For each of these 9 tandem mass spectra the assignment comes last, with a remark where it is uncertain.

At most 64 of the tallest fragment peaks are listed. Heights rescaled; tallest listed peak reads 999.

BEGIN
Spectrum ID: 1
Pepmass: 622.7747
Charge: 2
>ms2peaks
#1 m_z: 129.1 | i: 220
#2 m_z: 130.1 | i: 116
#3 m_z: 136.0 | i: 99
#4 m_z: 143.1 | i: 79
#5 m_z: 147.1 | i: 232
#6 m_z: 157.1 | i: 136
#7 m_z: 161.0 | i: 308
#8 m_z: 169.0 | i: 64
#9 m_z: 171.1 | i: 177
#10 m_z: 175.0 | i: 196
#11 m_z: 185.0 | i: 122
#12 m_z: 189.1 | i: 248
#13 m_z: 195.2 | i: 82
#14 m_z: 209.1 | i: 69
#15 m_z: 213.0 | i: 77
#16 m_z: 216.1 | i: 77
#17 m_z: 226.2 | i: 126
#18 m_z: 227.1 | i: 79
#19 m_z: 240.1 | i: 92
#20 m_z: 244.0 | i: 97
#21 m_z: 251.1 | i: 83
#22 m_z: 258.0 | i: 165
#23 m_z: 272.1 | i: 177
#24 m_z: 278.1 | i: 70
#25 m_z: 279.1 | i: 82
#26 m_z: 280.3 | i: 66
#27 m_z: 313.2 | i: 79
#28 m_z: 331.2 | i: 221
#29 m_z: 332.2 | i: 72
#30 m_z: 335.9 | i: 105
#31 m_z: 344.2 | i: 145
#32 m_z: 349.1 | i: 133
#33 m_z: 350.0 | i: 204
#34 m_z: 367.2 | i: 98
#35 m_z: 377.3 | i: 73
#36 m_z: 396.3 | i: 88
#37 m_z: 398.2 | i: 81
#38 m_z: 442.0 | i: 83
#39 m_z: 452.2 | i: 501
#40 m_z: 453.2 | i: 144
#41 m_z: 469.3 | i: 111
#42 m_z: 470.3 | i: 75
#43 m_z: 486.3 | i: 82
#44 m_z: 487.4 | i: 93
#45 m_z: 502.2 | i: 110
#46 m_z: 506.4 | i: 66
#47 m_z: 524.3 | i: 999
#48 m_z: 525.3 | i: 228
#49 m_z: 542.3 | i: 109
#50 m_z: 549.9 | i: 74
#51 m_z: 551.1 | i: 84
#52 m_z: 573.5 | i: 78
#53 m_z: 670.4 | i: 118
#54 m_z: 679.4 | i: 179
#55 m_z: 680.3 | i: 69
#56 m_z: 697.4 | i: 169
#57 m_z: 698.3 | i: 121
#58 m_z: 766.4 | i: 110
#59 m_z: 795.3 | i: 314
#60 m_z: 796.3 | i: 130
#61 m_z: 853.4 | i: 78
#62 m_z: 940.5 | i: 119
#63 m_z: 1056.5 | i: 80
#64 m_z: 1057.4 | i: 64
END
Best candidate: TSSSSPLSS(+79.97)PSK
Estimated confidence: 80%
Alternatives: TSSSSPLS(+79.97)SPSK (confidence 15%)
Ions assigned, taking the likeliest candidate: y1-H2O (129.1) | y1 (147.1) | a2 (161.0) | b2-H2O (171.1) | b2 (189.1) | y2-H2O (216.1) | b3-H2O (258.0) | y3-H2O (313.2) | y3 (331.2) | y7^2+ (398.2) | y7-H3PO4 (697.4) | y6 (698.3) | y7 (795.3) | y7 isotope (796.3) | y10 (1056.5) | y10 isotope (1057.4)

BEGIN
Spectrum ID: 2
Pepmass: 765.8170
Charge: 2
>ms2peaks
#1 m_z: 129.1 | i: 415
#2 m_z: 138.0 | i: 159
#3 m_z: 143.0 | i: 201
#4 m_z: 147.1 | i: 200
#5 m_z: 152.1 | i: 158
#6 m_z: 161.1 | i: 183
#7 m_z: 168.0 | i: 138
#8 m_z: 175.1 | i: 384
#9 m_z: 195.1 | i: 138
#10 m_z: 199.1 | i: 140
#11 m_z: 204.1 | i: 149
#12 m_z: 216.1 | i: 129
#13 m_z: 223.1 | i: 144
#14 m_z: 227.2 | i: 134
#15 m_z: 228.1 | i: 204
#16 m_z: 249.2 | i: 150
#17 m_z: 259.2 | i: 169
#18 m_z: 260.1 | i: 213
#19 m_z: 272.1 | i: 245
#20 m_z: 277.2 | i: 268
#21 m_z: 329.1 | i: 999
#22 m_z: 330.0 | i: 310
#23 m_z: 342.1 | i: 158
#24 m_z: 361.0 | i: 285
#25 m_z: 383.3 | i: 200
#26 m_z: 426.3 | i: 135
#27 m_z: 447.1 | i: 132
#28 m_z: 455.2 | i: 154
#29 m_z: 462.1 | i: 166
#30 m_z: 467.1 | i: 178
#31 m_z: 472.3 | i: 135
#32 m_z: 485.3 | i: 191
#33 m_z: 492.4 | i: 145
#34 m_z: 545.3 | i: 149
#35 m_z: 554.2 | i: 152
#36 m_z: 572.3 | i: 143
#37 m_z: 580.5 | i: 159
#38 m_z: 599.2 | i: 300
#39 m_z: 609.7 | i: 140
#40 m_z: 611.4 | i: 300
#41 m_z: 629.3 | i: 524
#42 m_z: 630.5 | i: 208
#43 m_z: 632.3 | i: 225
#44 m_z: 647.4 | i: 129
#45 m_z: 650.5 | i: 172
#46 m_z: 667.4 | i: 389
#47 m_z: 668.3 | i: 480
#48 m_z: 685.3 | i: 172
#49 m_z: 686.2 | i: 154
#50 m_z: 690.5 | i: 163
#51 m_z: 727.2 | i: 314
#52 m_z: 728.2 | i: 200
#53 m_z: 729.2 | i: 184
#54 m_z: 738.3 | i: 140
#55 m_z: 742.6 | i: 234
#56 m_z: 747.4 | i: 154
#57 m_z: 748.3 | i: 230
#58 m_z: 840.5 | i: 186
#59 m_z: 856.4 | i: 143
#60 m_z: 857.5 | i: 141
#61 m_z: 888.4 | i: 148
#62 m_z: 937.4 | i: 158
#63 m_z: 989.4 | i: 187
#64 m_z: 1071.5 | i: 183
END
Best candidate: unknown

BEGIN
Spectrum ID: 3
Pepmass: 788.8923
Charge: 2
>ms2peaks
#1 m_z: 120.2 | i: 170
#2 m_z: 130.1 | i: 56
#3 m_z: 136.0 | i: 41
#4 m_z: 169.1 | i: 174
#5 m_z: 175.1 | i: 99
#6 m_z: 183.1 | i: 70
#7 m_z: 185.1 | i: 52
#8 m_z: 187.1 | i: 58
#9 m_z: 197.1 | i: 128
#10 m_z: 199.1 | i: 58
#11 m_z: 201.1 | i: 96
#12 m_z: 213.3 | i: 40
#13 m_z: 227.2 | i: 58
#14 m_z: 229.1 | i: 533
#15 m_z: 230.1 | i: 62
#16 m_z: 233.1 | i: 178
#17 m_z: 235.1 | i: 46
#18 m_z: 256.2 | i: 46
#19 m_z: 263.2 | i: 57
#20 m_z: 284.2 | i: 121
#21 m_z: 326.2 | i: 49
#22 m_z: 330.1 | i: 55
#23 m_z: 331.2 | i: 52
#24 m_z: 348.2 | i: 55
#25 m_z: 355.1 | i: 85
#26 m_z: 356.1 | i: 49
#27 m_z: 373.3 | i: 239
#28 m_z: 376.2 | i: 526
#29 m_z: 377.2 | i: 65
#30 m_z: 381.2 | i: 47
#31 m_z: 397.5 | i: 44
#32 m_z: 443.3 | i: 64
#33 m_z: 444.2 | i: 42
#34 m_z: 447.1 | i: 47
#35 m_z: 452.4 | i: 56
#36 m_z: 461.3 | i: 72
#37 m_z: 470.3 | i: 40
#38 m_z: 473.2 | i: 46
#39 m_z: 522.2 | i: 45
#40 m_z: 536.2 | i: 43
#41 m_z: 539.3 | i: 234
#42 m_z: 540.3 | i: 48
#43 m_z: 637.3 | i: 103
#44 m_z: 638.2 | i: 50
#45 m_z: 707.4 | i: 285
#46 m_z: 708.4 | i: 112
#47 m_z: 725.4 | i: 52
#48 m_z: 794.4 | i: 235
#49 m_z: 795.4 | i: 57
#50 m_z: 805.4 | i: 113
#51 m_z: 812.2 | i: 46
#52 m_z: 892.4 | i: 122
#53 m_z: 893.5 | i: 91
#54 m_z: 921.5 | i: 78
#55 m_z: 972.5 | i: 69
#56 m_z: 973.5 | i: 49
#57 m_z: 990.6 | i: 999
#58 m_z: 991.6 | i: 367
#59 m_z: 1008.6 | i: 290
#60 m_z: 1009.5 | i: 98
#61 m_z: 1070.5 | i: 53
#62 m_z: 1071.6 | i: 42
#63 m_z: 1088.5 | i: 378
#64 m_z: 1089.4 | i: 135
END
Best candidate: IDFIPVSPAPS(+79.97)PTR
Estimated confidence: 95%
Alternatives: none in contention
Order not shown by the fragments: I1-D2, P5-V6, P8-A9, P10-S11, P12-T13
Ions assigned: immonium F (120.2) | y1 (175.1) | a2 (201.1) | b2 (229.1) | a3 (348.2) | y3 (373.3) | b3 (376.2) | b3 isotope (377.2) | a4 (461.3) | y4-H2O (522.2) | y5-H3PO4 (539.3) | y5 (637.3) | y5 isotope (638.2) | y7-H3PO4 (707.4) | y8-H3PO4 (794.4) | y8-H3PO4 isotope (795.4) | y7 (805.4) | y8 (892.4) | y10-H3PO4 (990.6) | y10-H2O (1070.5) | y10-H2O isotope (1071.6) | y10 (1088.5) | y10 isotope (1089.4)

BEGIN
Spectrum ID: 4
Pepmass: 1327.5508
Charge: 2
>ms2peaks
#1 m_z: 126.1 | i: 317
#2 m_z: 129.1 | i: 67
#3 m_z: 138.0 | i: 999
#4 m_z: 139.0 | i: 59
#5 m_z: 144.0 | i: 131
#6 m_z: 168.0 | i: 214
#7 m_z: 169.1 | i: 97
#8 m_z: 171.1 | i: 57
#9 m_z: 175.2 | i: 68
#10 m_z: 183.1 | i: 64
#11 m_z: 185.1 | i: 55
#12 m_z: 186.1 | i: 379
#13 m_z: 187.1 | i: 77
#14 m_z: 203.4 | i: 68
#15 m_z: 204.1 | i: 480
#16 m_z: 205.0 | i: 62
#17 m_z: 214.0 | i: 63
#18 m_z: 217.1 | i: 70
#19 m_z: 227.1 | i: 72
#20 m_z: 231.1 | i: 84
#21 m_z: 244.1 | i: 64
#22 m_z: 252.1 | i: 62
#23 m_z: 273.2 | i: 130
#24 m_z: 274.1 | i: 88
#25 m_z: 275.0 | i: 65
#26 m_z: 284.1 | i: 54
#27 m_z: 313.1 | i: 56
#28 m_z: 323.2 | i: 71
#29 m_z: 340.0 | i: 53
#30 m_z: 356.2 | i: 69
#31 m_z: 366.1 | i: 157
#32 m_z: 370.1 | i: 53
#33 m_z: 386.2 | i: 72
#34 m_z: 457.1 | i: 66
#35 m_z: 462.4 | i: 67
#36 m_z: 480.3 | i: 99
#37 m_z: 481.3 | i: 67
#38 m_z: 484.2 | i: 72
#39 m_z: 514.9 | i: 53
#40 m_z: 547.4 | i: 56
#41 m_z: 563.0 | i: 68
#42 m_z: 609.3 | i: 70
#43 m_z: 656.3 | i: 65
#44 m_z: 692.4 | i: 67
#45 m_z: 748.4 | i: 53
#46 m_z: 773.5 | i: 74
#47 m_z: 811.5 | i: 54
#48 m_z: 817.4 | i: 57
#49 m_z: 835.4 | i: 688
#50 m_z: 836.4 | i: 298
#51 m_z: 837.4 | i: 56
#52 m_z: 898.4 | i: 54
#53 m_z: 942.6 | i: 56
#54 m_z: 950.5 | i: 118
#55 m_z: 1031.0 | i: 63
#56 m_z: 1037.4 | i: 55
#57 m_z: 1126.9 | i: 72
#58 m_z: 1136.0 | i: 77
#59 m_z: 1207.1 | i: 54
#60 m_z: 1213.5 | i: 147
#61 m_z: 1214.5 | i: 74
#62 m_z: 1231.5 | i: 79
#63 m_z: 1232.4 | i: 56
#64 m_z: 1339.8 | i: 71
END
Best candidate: no peptide assigned

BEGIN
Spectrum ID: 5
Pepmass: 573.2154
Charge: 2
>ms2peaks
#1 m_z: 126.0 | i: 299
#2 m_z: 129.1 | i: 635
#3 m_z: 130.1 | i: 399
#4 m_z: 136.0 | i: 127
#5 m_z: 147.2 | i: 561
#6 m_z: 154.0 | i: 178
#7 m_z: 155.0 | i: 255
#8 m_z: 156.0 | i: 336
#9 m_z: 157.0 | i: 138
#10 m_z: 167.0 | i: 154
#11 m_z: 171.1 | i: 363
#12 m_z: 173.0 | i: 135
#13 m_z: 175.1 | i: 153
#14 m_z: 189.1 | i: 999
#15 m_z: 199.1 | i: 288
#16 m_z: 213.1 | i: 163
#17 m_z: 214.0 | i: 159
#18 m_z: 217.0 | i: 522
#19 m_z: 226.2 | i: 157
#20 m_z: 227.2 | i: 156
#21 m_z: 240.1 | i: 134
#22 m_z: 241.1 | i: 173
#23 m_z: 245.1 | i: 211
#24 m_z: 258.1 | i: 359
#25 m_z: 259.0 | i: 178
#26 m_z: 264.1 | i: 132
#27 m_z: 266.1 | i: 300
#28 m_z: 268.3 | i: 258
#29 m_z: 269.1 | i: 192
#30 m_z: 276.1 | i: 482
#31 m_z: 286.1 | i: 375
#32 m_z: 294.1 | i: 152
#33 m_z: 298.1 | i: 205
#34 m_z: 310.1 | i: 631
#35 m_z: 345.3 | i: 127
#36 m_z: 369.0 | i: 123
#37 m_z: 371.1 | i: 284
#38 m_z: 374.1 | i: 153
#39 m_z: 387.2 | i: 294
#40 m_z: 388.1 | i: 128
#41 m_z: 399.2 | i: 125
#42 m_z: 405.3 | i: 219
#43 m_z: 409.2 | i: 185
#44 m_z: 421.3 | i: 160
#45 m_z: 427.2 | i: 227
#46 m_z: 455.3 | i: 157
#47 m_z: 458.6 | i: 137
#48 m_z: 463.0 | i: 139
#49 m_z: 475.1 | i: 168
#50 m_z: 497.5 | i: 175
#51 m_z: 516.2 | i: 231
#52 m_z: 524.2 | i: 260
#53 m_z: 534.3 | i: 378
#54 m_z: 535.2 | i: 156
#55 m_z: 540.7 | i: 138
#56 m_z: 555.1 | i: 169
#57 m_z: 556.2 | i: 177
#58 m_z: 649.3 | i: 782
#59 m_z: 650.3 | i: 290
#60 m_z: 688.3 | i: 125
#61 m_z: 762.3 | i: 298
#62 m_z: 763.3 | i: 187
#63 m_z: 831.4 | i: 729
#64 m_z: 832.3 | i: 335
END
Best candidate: SES(+79.97)LDEEEK
Estimated confidence: 95%
Alternatives: none in contention
Order not shown by the fragments: S1-E2
Ions assigned: y1-H2O (129.1) | y1 (147.2) | a2 (189.1) | b2-H2O (199.1) | b2 (217.0) | y2 (276.1) | b3-H3PO4 (286.1) | y3-H2O (387.2) | b4-H3PO4 (399.2) | y3 (405.3) | y4-H2O (516.2) | precursor-H3PO4^2+ (524.2) | y4 (534.3) | y4 isotope (535.2) | y5 (649.3) | y5 isotope (650.3) | y6 (762.3) | y6 isotope (763.3) | y7-H3PO4 (831.4) | y7-H3PO4 isotope (832.3)

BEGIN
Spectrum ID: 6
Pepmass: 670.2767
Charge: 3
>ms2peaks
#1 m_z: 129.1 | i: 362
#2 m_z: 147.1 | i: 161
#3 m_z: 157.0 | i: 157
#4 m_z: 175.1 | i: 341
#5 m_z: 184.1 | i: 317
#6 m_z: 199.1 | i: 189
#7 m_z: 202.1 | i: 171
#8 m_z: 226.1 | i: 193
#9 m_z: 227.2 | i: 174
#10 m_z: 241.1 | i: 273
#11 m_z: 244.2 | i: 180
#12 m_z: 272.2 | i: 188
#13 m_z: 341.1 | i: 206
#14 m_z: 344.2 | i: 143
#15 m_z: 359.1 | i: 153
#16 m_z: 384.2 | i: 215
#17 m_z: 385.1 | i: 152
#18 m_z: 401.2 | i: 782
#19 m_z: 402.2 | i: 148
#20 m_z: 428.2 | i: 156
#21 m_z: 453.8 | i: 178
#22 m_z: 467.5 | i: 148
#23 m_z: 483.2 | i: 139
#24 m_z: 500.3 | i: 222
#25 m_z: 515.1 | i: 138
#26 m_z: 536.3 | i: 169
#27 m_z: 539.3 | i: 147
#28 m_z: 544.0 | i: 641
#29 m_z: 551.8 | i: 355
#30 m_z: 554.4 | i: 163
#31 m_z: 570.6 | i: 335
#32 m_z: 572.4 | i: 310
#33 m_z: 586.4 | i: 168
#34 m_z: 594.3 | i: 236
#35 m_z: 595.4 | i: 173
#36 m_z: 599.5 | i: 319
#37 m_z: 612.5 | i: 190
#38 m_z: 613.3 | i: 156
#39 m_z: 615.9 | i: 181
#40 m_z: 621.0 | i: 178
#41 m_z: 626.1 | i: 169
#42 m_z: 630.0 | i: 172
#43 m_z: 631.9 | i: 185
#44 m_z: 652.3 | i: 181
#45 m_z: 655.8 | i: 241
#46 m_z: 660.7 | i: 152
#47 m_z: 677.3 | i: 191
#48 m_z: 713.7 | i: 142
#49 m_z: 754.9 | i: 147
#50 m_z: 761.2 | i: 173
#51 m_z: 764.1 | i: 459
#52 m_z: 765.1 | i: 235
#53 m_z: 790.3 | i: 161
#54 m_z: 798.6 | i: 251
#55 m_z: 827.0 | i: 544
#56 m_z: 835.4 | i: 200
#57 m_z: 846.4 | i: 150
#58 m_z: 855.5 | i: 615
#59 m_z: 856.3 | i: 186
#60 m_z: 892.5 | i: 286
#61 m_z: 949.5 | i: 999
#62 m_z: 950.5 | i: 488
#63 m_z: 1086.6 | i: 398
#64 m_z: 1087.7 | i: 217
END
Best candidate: GGSGGST(+79.97)DSHHGGASYIPER
Estimated confidence: 65%
Alternatives: GGSGGS(+79.97)TDSHHGGASYIPER (confidence 30%)
Ions assigned, taking the likeliest candidate: y1 (175.1) | b3-H2O (184.1) | b3 (202.1) | b4-H2O (241.1) | y3 (401.2) | y3 isotope (402.2) | y10^2+ (544.0) | y11^2+ or b19^3+ (612.5) | y12^2+ (655.8) | y5 (677.3) | y13^2+ (713.7) | y14-H3PO4^2+ (754.9) | y16-H3PO4^2+ (827.0) | y7 (835.4) | y17-H3PO4^2+ (855.5) | y8 (892.5) | y9 (949.5) | y9 isotope (950.5) | y10 (1086.6) | y10 isotope (1087.7)

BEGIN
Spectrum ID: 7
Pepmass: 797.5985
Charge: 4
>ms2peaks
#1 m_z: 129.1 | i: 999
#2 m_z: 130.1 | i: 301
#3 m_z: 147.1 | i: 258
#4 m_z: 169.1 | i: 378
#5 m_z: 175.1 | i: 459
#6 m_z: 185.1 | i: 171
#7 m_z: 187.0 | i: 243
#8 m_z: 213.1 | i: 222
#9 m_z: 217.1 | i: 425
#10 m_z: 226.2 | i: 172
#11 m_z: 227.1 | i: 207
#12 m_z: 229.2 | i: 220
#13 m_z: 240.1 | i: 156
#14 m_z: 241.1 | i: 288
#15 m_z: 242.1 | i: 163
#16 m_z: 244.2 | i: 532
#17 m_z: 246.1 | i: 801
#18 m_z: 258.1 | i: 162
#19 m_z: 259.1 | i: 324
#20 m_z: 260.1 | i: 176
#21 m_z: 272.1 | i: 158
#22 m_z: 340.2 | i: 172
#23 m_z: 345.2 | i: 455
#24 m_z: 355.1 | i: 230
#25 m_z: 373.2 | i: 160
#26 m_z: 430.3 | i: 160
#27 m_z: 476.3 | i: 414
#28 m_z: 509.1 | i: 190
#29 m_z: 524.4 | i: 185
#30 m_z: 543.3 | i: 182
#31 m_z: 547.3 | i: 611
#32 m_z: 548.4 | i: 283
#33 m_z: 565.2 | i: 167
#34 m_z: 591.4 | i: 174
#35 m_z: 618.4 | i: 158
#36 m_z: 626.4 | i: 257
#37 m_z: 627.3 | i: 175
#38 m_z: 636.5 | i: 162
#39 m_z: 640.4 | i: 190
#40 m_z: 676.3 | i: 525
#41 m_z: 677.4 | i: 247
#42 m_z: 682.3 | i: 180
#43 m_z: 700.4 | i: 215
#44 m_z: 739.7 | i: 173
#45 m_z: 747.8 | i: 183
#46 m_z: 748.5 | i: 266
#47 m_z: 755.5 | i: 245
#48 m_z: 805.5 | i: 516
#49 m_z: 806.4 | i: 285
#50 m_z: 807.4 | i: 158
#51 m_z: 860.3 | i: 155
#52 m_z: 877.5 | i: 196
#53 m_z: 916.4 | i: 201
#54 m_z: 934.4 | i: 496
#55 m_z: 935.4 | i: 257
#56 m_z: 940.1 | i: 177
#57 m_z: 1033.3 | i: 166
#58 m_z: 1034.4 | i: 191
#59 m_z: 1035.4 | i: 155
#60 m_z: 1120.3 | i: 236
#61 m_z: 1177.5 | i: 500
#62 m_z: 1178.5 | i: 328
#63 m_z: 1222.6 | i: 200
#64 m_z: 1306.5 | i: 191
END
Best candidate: LMKPPS(+79.97)PEHQSPDTQQEGGEEEEAMVAR
Estimated confidence: 55%
Alternatives: LMKPPSPEHQS(+79.97)PDTQQEGGEEEEAMVAR (confidence 40%)
Ions assigned, taking the likeliest candidate: y1 (175.1) | b3^2+ (187.0) | a2 (217.1) | b2-H2O (227.1) | y2 (246.1) | y3 (345.2) | b3 (373.2) | y4 (476.3) | y5 (547.3) | y5 isotope (548.4) | y6 (676.3) | y6 isotope (677.4) | y7 (805.5) | y7 isotope (806.4) | b15^2+ (877.5) | y8-H2O (916.4) | y8 (934.4) | y8 isotope (935.4) | b18^2+ (1034.4) | y11 (1177.5) | y11 isotope (1178.5) | y12 (1306.5)

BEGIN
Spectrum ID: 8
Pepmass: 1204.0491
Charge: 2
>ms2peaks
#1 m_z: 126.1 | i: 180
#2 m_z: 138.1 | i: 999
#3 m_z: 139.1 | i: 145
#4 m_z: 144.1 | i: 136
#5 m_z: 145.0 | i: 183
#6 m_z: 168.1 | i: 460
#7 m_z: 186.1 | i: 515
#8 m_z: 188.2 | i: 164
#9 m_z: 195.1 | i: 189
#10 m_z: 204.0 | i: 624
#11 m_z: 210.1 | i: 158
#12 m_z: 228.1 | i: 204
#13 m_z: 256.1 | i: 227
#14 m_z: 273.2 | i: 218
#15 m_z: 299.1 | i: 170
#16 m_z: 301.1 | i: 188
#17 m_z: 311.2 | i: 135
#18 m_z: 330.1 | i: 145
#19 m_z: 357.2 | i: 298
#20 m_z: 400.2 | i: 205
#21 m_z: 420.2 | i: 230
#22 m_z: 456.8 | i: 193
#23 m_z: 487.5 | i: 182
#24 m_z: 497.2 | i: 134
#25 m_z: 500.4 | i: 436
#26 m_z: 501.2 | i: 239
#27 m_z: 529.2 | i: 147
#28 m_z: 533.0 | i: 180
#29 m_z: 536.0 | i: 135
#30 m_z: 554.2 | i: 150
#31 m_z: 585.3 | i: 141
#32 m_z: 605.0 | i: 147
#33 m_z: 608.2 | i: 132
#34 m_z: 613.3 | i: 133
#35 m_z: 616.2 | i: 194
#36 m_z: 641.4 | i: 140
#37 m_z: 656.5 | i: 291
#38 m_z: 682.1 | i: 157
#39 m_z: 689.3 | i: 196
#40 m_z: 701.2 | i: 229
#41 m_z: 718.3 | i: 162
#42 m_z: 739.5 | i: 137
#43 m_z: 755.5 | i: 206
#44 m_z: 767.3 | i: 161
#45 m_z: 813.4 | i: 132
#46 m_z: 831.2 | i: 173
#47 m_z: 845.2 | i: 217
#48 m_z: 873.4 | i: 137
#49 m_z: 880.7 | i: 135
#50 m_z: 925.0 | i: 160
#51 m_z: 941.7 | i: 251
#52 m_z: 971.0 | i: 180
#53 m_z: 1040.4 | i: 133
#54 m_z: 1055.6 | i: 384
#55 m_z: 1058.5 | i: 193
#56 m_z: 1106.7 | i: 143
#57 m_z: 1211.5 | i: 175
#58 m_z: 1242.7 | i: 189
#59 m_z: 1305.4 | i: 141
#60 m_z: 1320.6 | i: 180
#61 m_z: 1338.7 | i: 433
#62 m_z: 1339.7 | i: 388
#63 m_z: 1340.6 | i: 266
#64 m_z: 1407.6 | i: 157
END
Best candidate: no peptide assigned

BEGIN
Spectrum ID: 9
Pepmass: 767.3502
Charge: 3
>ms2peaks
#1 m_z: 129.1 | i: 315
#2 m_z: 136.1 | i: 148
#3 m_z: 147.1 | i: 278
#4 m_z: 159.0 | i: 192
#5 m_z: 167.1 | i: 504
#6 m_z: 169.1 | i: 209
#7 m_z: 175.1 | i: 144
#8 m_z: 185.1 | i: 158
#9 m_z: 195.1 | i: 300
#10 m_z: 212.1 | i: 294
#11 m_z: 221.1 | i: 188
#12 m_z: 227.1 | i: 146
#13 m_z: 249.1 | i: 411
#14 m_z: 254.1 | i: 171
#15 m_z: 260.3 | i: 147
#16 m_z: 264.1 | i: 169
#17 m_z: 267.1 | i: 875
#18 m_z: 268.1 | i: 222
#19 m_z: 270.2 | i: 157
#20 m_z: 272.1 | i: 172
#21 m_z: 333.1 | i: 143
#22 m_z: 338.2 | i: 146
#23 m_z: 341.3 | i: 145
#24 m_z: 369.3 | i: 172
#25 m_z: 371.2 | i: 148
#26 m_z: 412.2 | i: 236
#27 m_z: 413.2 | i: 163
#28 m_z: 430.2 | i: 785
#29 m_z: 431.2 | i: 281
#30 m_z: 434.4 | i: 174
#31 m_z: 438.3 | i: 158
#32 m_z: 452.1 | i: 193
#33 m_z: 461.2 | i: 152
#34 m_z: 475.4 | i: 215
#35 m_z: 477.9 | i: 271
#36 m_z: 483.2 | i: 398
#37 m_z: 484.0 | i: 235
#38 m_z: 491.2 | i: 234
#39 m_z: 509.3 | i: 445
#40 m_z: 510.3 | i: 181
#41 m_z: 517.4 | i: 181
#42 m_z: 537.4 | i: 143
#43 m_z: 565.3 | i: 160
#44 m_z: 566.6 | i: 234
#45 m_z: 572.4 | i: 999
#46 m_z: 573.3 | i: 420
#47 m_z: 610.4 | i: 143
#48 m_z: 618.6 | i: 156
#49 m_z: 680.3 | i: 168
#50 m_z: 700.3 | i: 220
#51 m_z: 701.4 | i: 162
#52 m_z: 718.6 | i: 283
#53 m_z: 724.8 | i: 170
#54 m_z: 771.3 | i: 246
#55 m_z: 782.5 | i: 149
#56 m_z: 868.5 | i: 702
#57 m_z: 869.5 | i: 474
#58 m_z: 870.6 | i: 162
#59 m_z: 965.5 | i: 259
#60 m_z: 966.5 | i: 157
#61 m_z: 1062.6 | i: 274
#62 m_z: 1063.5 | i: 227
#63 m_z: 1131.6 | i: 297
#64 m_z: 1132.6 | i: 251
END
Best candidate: EHYPVSS(+79.97)PSSPSPPAQPGGVSR
Estimated confidence: 40%
Alternatives: EHYPVSSPSS(+79.97)PSPPAQPGGVSR (confidence 25%); EHYPVSSPSSPS(+79.97)PPAQPGGVSR (confidence 15%); EHYPVS(+79.97)SPSSPSPPAQPGGVSR (confidence 10%)
Ions assigned, taking the likeliest candidate: immonium Y (136.1) | y1 (175.1) | b2-H2O (249.1) | b4^2+ (264.1) | b2 (267.1) | b3-H2O (412.2) | b3 (430.2) | b3 isotope (431.2) | y5 (475.4) | y6 (572.4) | y6 isotope (573.3) | y7 (700.3) | y8 (771.3) | y9 (868.5) | y9 isotope (869.5) | y10 (965.5)

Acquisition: Sample organism: Mus musculus. Instrument: Orbitrap Fusion Lumos. Fragment masses are of low resolution, good to about 0.5 m/z.